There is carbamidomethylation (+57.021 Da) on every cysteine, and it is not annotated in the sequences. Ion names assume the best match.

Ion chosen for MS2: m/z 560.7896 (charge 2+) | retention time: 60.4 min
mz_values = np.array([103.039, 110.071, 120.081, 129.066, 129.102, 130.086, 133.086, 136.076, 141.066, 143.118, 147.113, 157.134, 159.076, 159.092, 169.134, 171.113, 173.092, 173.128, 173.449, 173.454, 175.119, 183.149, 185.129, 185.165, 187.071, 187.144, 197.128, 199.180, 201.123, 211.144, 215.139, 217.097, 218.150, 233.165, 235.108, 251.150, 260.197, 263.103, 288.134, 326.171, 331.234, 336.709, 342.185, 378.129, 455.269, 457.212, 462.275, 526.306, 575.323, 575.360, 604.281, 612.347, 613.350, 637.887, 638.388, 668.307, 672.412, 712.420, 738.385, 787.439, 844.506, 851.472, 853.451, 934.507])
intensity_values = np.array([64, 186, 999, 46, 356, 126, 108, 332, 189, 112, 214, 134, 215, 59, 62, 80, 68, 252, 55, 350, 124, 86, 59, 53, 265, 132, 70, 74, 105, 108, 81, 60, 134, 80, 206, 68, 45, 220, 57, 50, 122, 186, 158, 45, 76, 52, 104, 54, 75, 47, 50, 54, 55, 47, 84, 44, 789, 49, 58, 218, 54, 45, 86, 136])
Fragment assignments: F immonium 120.08, y6 672.41, y1-H2O 129.10, b2 187.07, internal DF 263.10, y7 787.44, a2 159.08, y1 147.11, internal DF-CO 235.11, y6²⁺ 336.71, internal PLM 342.19, y8 934.51, internal IA-CO 157.13, y2 218.15, y1-NH3 130.09, y3 331.23, internal PL 211.14, y2-NH3 201.12, y4 462.28, internal PL-CO 183.15, internal PLMI 455.27, internal IA 185.13, internal PLMIA 526.31, internal DPLM 457.21, internal DPL 326.17, y5 575.36, internal DFD 378.13
Rank 1: ADFDPLMIAK
Estimated probability: 0.99
PTMs: none; Error: +1.1 ppm; Bonds covered: 8 of 9; Protein match: Indole-3-glycerol phosphate synthase (trpC, A0AA86ALM0); Organism: Sulfurospirillum multivorans

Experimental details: Organisms in this study: Sulfurospirillum multivorans and Sulfurospirillum cavolei NBRC 109482. Sample details: material: cells; extract: crude extract, short SDS gel cleanup. Digestion of the proteins employed trypsin. The instrument in this experiment was Orbitrap Fusion; ions were fragmented by HCD.